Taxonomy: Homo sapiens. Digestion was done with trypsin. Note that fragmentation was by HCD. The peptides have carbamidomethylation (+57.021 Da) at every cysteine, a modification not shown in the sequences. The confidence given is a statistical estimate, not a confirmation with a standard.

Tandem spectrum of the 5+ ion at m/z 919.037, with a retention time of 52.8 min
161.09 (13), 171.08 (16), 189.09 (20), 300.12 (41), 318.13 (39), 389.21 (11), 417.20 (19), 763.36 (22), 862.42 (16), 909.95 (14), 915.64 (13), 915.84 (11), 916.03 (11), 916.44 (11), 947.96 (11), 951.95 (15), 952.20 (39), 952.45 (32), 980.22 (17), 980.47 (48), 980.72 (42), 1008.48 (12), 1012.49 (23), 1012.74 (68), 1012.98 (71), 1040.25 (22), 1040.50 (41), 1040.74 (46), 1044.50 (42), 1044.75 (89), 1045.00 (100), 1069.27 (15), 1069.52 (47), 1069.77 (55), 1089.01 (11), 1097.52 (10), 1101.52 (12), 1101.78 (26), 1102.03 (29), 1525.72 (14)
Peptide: TSEVQELQNDLDRETSSLQELEAQKQDAQDRLDEMDQQK 0.60
Observed mass: 4590.149 Da
Matched peaks: 161.09 is a2, 171.08 is b2-H2O, 189.09 is b2, 300.12 is b3-H2O, 318.13 is b3, 389.21 is a4, 417.20 is b4, 915.64 is precursor-NH3(5+), 915.84 is precursor-NH3(5+)+i, 916.03 is precursor-NH3(5+)+2i